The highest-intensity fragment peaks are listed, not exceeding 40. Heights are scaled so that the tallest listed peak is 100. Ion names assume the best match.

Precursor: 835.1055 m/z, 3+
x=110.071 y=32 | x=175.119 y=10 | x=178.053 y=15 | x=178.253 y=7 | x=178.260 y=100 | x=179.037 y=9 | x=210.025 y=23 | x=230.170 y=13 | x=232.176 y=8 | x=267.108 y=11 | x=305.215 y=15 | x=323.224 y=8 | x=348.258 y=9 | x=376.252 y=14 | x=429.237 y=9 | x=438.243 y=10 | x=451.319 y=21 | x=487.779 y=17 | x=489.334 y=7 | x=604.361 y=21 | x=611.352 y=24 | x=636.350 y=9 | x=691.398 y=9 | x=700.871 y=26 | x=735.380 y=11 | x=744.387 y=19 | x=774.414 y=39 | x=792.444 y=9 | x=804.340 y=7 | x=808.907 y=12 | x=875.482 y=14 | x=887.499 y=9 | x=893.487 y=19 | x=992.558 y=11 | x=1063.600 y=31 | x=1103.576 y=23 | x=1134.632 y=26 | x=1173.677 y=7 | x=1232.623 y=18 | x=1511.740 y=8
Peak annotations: {"451.319": "y1", "611.352": "y2", "774.414": "y3", "887.499": "y4", "1103.576": "y6", "1232.623": "y7", "1511.740": "y10", "376.252": "b1", "489.334": "b2", "604.361": "b3", "691.398": "b4", "792.444": "b5", "893.487": "b6", "992.558": "b7", "1063.600": "b8", "1134.632": "b9", "636.350": "b10^2", "700.871": "b11^2", "744.387": "b12^2", "808.907": "b13^2", "875.482": "b6-H2O", "735.380": "b12-H2O^2", "348.258": "a1", "267.108": "internal HE", "110.071": "imm. H", "305.215": "cleaved tag"}
Top candidate: [TMTpro]-ALDSTTVAAHESEIYC[Carbamidomethyl]K[TMTpro] - 99%
Elemental formula: C96[13C]14H177N23[15N]4O36S
Intensity explained: 65%
Backbone bonds with an ion: 16 of 16
From protein: Cysteine and glycine-rich protein 3 (Csrp3, P50462)
Protein positions: 43-59
Taxon: Mus musculus
Measured neutral mass: 2502.295 Da
Order taken from the database: none

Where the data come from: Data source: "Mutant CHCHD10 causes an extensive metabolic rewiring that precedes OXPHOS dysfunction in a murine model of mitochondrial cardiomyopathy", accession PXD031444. Origin (species): Mus musculus. Sample details: material: heart. Protein cleavage by trypsin. Instrument and fragmentation method: Orbitrap Fusion Lumos, HCD.